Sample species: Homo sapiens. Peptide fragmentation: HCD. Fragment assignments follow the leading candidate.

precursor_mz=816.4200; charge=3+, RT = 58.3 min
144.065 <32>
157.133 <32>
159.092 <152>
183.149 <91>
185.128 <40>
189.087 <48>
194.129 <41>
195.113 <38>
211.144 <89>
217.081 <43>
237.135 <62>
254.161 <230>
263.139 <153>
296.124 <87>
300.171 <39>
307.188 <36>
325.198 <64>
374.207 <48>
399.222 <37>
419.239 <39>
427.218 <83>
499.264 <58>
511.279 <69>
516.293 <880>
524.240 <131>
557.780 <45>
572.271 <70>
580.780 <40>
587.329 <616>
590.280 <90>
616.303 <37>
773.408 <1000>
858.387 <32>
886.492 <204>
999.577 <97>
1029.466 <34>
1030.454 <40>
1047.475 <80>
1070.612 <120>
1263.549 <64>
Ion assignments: 157.133 (int IA-CO) | 159.092 (immonium W) | 183.149 (int PL-CO) | 185.128 (int IA) | 189.087 (a2) | 211.144 (int PL) | 217.081 (b2) | 254.161 (int PR) | 263.139 (y2) | 296.124 (b3-H2O) | 300.171 (int LW) | 325.198 (int APR) | 374.207 (int PLY) | 399.222 (a4) | 419.239 (y3) | 427.218 (b4) | 499.264 (y4-NH3) | 511.279 (int WAPR) | 516.293 (y4) | 572.271 (b5-H2O) | 587.329 (y5) | 590.280 (b5) | 773.408 (y6) | 886.492 (y7) | 999.577 (y8) | 1070.612 (y9) | 1263.549 (b12)
Proposed peptide: DTPLYTDNTANGIALLWAPRPF with an M+1 precursor (90%)
Mods: none
Molecular formula: C113H168N28O33
Intensity explained: 88%
Cleavages seen: 12 of 21
Species: Homo sapiens
Observed mass: 2446.238 Da (M+1 peak)
Order not shown by the fragments: D1-T2, P3-L4, T6-G12, P21-F22